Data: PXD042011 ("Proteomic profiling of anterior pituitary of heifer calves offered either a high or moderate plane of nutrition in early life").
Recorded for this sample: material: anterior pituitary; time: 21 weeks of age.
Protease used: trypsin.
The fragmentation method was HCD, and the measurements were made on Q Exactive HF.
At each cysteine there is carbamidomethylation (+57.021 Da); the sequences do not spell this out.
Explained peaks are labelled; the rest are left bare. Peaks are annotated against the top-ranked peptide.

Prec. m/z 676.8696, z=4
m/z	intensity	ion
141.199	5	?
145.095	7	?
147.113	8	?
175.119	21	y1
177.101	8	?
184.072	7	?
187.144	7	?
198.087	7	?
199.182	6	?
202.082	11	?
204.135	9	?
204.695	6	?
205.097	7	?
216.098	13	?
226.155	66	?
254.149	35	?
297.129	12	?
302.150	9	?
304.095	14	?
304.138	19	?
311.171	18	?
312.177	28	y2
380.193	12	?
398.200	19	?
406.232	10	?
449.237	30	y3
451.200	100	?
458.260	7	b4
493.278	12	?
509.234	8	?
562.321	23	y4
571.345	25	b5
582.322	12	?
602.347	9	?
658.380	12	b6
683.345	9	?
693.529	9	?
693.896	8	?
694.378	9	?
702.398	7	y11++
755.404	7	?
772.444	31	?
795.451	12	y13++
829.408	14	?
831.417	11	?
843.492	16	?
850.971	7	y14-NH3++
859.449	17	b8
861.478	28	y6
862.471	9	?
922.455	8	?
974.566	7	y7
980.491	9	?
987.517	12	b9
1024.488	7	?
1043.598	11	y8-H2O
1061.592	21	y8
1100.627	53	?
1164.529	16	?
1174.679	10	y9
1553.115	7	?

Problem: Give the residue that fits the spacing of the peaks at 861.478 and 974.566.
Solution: A gap of 113.088 fits leucine or isoleucine (L/I), residue mass 113.084.

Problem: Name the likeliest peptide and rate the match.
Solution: KLSELSNSQQSVQTLSLWLIHHR
Est. probability: 99%

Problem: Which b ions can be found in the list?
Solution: b4, b5, b6, b8 and b9.

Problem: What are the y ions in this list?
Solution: y1, y2, y3, y4, y6, y7, y8, y9, y11 and y13.

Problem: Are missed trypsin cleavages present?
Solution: 1; cleavage was missed after K1.